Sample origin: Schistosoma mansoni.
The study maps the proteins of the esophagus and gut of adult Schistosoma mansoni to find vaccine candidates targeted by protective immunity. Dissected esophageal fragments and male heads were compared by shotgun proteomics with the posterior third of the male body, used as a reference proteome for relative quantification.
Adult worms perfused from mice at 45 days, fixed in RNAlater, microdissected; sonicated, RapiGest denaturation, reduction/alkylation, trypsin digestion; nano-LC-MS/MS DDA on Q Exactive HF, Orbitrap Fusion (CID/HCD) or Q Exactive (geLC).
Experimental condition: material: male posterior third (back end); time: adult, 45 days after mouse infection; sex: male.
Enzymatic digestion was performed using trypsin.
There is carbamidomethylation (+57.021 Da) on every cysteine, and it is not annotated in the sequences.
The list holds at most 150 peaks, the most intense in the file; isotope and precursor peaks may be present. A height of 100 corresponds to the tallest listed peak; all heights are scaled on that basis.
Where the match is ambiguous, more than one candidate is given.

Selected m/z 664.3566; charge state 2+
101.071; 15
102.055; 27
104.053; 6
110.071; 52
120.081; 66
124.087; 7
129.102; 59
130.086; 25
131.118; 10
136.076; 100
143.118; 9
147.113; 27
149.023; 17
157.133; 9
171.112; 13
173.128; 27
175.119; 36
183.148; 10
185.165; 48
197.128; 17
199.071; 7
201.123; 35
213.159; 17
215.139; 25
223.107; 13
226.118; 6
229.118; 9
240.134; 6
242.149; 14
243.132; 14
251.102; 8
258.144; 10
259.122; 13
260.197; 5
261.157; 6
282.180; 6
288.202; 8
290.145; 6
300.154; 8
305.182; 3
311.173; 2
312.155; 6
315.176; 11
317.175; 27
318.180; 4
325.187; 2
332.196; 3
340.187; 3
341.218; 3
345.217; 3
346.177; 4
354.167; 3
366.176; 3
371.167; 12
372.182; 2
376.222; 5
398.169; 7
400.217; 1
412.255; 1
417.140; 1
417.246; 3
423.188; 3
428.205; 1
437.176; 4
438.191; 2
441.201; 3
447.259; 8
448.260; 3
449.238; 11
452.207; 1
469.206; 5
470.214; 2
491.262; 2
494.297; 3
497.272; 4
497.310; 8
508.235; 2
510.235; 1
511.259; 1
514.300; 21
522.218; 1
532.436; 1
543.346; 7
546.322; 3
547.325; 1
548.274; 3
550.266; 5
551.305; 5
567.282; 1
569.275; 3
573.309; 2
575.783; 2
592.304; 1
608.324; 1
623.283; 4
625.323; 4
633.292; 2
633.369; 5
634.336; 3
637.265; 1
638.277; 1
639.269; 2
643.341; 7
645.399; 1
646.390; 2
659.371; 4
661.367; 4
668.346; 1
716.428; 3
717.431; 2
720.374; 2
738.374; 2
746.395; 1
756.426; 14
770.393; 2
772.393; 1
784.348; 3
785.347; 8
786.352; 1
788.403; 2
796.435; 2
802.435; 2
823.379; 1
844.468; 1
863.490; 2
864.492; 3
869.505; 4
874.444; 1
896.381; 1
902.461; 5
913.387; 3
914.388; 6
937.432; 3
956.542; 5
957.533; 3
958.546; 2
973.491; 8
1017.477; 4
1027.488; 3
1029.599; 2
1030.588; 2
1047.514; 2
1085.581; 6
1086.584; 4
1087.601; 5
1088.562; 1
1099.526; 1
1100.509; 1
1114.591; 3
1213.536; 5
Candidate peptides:
1) ELESLLEPLER [high]
Mods: none | Chemical formula: C58H98N14O21 | Calculated mass: 1326.7031 Da | Error: -3.3 ppm | Backbone bonds with an ion: 8 of 10 | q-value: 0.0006 | Source protein: Nuclear pore glycoprotein P62, putative (G4LWN8) | Location: 388-398 | Protein's organism: Schistosoma mansoni | Measured neutral mass: 1326.699 Da
Peak labels:
102.055  a1
175.119  y1
215.139  a2
243.132  b2
354.167  b3-H2O
372.182  b3
400.217  y3-NH3
417.246  y3
441.201  b4-H2O
497.272  y4-NH3
514.300  y4
625.323  y5-H2O
643.341  y5
756.426  y6
869.505  y7
956.542  y8
1085.581  y9
1086.584  y9+i
Probable second peptide in the scan: VISYFAVVAAASK/2 at m/z 663.38, with y1 147.113, b2 213.159, y3 305.182, y4 376.222, y5 447.259, y6 546.322, y8 716.428